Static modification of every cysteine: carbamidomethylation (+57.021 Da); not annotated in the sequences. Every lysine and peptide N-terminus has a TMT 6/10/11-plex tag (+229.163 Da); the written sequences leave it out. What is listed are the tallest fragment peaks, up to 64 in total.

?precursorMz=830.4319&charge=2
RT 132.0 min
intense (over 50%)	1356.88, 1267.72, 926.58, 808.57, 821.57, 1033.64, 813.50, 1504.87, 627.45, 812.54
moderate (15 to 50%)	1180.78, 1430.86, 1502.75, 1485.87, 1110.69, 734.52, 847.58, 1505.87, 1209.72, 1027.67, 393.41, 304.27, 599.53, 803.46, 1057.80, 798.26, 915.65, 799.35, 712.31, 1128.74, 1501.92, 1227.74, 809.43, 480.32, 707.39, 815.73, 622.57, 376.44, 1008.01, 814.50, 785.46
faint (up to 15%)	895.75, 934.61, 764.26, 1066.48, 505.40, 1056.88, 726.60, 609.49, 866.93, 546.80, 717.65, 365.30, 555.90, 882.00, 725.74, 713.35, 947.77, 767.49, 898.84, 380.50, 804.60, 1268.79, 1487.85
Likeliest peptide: YSFWLTTVEER - secure, 99%
Modifications: only the fixed ones; Formula: C75[13C]4H115N16[15N]O22; Calculated monoisotopic mass: 1658.8507 Da; Error: -0.9 ppm; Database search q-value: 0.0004; Source protein: Type IV collagen alpha 6 chain (Col4a6, Q9ESQ1); Taxon: Mus musculus; Residues the ladder does not order: none
Ions assigned:
m/z 1356.88: b9
m/z 1267.72: y10
m/z 926.58: b5
m/z 821.57: prec-H2O++
m/z 1033.64: y8
m/z 813.50: b4
m/z 627.45: b3
m/z 1180.78: y9
m/z 1485.87: b10
m/z 1110.69: b7-H2O
m/z 734.52: y6
m/z 847.58: y7
m/z 1209.72: b8-H2O
m/z 1027.67: b6
m/z 393.41: b1
m/z 304.27: y2
m/z 599.53: a3
m/z 1128.74: b7
m/z 1227.74: b8
m/z 480.32: b2
m/z 814.50: b4 isotope
m/z 785.46: a4
m/z 609.49: b3-H2O
m/z 365.30: a1
m/z 1268.79: y10 isotope

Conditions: Taxon: Mus musculus. Recorded for this sample: strain: Diversity Outbred; material: heart; mixed in run: 10 mice of ages 6, 12 and 18 months, both sexes. The peptides result from digestion with trypsin. The spectra come from Orbitrap Fusion, and fragmentation was by CID. The fragment scans are low resolution (about ±0.5 m/z).